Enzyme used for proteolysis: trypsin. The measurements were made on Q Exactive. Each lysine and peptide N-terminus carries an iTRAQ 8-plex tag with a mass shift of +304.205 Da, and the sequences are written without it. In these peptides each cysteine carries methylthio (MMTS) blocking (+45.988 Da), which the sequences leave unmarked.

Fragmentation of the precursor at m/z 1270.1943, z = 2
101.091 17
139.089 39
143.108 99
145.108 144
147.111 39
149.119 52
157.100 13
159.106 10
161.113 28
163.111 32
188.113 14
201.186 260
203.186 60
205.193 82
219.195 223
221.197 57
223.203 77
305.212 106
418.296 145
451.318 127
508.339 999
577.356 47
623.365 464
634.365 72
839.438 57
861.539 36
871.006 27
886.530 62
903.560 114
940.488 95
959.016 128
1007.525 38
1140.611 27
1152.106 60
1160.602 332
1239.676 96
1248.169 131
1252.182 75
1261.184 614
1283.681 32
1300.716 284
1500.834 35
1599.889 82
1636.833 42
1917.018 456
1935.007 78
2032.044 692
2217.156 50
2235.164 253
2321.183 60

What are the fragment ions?
451.318 -> y1 +K | 508.339 -> y2 +G | 623.365 -> y3 +N(deam) | 839.438 -> y5 +TD | 940.488 -> y6 +T | 1140.611 -> y8 +TV | 1239.676 -> y9 +V | 1636.833 -> y13 | 418.296 -> b1 +I | 634.365 -> b3 +SE | 903.560 -> b5 +IR | 1300.716 -> b9 | 1500.834 -> b11 +VT | 1599.889 -> b12 +V | 1917.018 -> b15 +TTD | 959.016 -> b15²⁺ | 2032.044 -> b16 +N(deam) | 886.530 -> b5-NH3 | 1283.681 -> b9-NH3 | 1007.525 -> b16-H2O²⁺ | 1261.184 -> prec-H2O²⁺ | 305.212 -> cleaved tag

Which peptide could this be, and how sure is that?
1. ISEIRPGQDVTVTTDN(deam)GK, 99%

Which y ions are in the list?
y1, y2, y3, y5, y6, y8, y9 and y13.

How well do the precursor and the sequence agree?
Expected m/z 1270.1948; deviation -0.4 ppm.